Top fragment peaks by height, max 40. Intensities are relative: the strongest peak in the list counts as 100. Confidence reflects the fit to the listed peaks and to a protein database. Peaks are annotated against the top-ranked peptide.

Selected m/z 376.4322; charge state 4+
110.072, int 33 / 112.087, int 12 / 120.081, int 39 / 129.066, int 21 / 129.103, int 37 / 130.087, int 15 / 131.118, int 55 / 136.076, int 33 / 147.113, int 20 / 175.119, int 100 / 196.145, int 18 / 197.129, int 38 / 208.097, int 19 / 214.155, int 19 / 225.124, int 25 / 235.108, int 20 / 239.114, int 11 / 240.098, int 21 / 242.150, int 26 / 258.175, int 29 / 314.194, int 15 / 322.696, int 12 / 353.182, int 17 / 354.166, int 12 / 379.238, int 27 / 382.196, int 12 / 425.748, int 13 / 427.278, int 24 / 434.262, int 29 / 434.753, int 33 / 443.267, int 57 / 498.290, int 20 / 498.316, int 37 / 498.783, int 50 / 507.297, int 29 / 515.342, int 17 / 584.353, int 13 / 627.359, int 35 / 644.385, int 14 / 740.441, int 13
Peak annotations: 147.113 y1 +K, 382.196 y6^2+, 129.103 y1-H2O, 130.087 y1-NH3, 110.072 immonium H, 120.081 immonium F, 136.076 immonium Y
Proposed sequence: NYTDFVHEHNVK, probability 60%

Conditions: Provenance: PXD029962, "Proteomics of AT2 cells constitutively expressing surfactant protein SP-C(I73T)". Source species: Mus musculus. Conditions of this sample: strain: C57BL/6J; material: isolated lung alveolar type 2 cells; genotype: wild type (WT/CreERT). The digestion used trypsin. Fragmentation by HCD; spectra measured on Q Exactive HF.